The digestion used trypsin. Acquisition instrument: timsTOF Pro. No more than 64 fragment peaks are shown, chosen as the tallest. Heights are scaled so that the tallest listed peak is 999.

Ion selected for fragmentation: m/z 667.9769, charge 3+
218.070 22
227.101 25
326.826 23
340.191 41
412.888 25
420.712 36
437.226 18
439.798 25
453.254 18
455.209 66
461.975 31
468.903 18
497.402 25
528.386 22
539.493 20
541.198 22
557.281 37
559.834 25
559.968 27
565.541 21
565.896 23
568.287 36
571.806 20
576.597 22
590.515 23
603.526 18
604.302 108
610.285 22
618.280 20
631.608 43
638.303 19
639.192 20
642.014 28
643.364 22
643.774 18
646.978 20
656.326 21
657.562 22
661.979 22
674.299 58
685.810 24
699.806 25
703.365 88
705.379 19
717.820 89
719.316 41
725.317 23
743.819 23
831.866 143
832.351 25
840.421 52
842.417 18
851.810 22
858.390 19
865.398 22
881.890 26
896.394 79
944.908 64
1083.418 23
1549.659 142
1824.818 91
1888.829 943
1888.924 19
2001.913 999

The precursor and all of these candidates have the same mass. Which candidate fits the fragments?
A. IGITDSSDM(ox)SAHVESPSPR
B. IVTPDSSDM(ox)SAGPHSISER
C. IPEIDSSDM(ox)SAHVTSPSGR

Candidate C.

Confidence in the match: 0.99
Interpreted peaks:
227.101,internal-PE
340.191,b3
420.712,y8++
455.209,internal-PEID
568.287,b5
604.302,y6
661.979,prec-H2O+++
674.299,y13++
685.810,y14-CH4SO++
699.806,b13++
703.365,y7
717.820,y14++
831.866,y16++
840.421,y8
896.394,y17++
944.908,y18++
1549.659,y15
1824.818,y18-CH4SO
1888.829,y18
2001.913,prec